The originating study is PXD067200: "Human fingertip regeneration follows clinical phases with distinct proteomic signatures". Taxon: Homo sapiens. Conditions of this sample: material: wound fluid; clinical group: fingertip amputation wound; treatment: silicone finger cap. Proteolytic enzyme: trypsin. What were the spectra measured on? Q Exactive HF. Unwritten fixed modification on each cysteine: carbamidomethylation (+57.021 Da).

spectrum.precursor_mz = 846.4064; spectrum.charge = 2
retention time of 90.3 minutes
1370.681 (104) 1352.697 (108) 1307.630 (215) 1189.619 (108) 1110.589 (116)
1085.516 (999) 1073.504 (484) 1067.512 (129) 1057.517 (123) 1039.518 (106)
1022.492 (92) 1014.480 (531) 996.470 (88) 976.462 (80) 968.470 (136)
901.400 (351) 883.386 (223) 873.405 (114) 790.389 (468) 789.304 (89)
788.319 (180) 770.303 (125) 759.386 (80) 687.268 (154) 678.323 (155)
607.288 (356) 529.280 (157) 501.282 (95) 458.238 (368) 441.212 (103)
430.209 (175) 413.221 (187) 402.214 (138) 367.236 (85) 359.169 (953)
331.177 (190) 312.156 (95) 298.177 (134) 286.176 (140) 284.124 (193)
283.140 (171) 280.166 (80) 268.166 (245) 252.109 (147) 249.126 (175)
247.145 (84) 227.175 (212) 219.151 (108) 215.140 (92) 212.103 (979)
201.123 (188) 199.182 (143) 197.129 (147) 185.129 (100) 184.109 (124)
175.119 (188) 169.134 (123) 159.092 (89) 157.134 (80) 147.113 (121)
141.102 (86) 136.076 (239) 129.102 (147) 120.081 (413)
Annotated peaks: y2 +VM at 249.126, y5 +PNF at 607.288, y6 +A at 678.323, b3 +GGH at 252.109, b7 at 687.268, b8 +T at 788.319, b9 +L at 901.400, b10 +I at 1014.480, b11 +A at 1085.516, b8-18 at 770.303, b9-18 at 883.386, b10-18 at 996.470, b11-18 at 1067.512, a9 at 873.405, a11 at 1057.517, int ATL-18 at 268.166, int APN at 283.140, int ATL at 286.176, int PNF at 359.169, int APNF at 430.209, int PNFV at 458.238, immonium F at 120.081
Candidate: GGHFCGATLIAPNFVM
Match probability: 90%
Modified residues: only the fixed ones
Elemental formula: C76H114N20O20S2
Intensity explained: 48%
Cleavages seen: 7 of 15
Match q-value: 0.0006
Protein match: Neutrophil elastase (ELANE, P08246)
Position in protein: 51-66
Organism: Homo sapiens
Observed mass: 1690.798 Da
Order not shown by the fragments: G1-H3, F4-A7, P12-F14, V15-M16